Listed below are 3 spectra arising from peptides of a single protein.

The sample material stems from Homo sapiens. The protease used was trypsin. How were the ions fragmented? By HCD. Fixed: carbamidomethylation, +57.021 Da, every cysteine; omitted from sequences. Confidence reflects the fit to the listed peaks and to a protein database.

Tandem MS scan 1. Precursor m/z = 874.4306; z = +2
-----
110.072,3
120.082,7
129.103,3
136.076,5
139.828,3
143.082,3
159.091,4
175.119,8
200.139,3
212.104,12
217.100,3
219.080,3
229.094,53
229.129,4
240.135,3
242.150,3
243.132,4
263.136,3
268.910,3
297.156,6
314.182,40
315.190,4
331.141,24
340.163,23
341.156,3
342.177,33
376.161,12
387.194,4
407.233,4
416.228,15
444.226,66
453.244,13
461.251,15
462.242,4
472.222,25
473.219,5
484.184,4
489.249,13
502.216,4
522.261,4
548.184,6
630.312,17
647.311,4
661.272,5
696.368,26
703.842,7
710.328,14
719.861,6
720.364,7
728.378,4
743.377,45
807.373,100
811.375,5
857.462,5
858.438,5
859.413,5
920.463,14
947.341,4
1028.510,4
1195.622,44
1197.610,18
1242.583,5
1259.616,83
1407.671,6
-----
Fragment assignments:
ion	m/z
y3 +M[Oxidation]IK	407.233
y4 +D	522.261
y6 +GM	710.328
y7 +P	807.373
y8 +L	920.463
y11 +PNQ	1259.616
y11++	630.312
y12++ +F	703.842
b3 +GGN	229.094
b4 +L	342.177
b5 +F	489.249
y1-H2O	129.103
y7-CH4SO	743.377
y11-CH4SO	1195.622
y11-NH3	1242.583
b5-NH3	472.222
b8-NH3	811.375
a4	314.182
a5	461.251
int. PN	212.104
int. QL	242.150
int. PNQ	340.163
int. PNQL	453.244
int. PGMDM[Oxidation]	548.184
int. PGMDM[Oxidation]I	661.272
imm. F	120.082
Best candidate: GGNLFPNQLPGMDM[Oxidation]IK [99%]

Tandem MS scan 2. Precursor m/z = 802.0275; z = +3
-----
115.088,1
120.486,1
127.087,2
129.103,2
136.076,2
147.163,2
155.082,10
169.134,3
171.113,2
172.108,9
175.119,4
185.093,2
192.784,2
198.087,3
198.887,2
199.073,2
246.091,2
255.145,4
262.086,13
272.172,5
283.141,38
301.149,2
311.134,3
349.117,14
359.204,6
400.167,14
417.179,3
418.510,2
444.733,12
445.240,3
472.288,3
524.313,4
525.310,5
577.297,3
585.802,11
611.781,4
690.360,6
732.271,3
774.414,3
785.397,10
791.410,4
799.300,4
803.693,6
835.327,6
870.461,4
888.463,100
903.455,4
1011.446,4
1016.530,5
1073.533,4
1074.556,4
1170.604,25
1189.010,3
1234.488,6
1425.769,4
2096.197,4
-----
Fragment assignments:
ion	m/z
y1 +R	175.119
y2 +P	272.172
y3 +S	359.204
y4 +L	472.288
y6 +SM	690.360
y7 +T	791.410
y8 +P	888.463
y8++	444.733
y9 +Q	1016.530
y10 +G	1073.533
y11 +P	1170.604
y11++	585.802
b2 +M[Oxidation]N	262.086
b3 +S	349.117
b8	835.327
b12	1234.488
y2-NH3	255.145
y8-H2O	870.461
b2-CH4SO	198.087
int. PG-CO	127.087
int. PG	155.082
int. SP	185.093
int. MN	246.091
int. PGQ	283.141
int. PGMN	400.167
int. PTSM	417.179
Best candidate: M[Oxidation]NSPSQSSPGMNPGQPTSMLSPR [99%]

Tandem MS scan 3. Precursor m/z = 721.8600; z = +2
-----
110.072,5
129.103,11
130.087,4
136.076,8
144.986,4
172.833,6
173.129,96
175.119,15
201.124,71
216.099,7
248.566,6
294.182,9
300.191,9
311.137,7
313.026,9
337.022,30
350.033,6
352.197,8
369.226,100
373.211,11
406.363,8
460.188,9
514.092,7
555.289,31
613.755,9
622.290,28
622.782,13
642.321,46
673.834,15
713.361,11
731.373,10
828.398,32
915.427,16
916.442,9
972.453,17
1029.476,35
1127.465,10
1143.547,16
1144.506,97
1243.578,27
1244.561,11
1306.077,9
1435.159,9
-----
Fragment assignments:
ion	m/z
y1 +R	175.119
y3 +PP	369.226
y5 +GE	555.289
y6 +S	642.321
y7 +W	828.398
y8 +S	915.427
y9 +G	972.453
y10 +G	1029.476
b2 +SI	201.124
b3 +V	300.191
y3-NH3	352.197
a2	173.129
Best candidate: SIVNGGSWSGEPPR [99%]

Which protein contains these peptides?
Nuclear receptor coactivator 2 (NCOA2, Q15596).

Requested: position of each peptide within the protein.
SIVNGGSWSGEPPR (179-192), MNSPSQSSPGMNPGQPTSMLSPR (467-489), GGNLFPNQLPGMDMIK (1439-1454).

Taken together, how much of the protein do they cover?
53 of 1464 residues covered (4%).